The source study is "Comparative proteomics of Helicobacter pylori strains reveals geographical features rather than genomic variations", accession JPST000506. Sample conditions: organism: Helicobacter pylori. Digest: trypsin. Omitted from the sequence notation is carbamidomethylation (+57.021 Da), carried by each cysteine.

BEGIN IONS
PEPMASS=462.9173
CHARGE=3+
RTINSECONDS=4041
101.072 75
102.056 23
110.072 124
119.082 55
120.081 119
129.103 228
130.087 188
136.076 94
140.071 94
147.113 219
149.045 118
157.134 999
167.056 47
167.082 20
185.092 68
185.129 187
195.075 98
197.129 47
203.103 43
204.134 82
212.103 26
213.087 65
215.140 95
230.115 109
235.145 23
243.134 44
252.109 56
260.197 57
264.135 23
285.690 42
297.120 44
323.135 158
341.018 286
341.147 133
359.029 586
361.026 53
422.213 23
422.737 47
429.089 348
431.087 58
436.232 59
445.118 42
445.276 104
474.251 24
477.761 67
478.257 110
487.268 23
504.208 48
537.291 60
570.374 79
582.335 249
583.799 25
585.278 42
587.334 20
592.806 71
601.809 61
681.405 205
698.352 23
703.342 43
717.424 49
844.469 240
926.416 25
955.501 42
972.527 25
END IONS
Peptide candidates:
* ALETQYVHNALK: confident, 99%
Modifications: none
Calculated mass: 1385.7303 Da
Intensity explained: 55%
Cleavages seen: 9 of 11
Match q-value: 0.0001
Observed mass: 1385.730 Da
Explained peaks: a2 157.13, y5 582.34, y7 844.47, y1-H2O 129.10, y1 147.11, y6 681.41, y1-NH3 130.09, b2 185.13, immonium H 110.07, y8-NH3 2+ 478.26, TQ internal 230.12, y4 445.28, LE-CO internal 215.14, immonium Y 136.08, immonium Q 101.07, y10-H2O 2+ 592.81, y10 2+ 601.81, y9 2+ 537.29, HNAL internal 436.23, y2 260.20, HN internal 252.11, y7 2+ 422.74, LE internal 243.13, y8-NH3 955.50, TQ-H2O internal 212.10, y8 972.53, immonium E 102.06, VHNA internal 422.21